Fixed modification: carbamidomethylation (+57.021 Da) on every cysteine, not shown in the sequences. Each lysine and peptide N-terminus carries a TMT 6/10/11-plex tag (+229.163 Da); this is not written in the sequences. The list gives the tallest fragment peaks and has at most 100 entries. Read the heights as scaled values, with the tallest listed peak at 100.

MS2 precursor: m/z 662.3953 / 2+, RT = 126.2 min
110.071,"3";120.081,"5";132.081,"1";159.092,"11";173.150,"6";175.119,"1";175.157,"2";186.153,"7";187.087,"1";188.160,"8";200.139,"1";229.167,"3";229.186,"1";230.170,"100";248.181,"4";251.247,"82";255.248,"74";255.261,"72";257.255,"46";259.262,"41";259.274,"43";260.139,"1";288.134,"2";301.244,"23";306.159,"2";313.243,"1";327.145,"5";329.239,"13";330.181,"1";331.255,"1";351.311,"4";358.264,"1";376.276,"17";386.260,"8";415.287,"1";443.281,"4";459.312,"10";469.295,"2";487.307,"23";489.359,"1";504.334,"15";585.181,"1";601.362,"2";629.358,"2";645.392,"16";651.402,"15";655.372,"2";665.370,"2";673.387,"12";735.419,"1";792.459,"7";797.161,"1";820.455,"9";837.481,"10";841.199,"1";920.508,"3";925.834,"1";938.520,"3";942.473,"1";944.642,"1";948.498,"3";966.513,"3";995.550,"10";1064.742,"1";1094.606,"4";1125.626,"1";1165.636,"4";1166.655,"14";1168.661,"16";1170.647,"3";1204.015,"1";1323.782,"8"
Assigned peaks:
376.28 → y_1
504.33 → y_2
651.40 → y_3
837.48 → y_4
995.55 → y_6
329.24 → b_1
386.26 → b_2
487.31 → b_3
673.39 → b_4
820.46 → b_5
469.30 → b_3-H2O
655.37 → b_4-H2O
301.24 → a_1
358.26 → a_2
459.31 → a_3
645.39 → a_4
792.46 → a_5
1323.78 → prec
120.08 → immonium F
159.09 → immonium W
230.17 → intact tag
Suggested sequence: VGTWFQK
Est. probability: 99%
Modifications: only the fixed ones | Monoisotopic mass: 1322.7753 Da | Precursor error: +0.6 ppm | Bonds covered: 6 of 6 | Precursor neutral mass: 1322.776 Da

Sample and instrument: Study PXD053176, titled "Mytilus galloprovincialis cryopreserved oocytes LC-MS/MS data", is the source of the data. Organism: Mytilus galloprovincialis. Conditions of this sample: material: oocytes; multiplexed conditions: seawater control, DMSO 1.5 M, ethylene glycol 1.5 M, each cryoprotectant with flash freezing or monitored slow freezing; fraction: 8. Protein cleavage by trypsin. Acquired on LTQ Orbitrap Elite.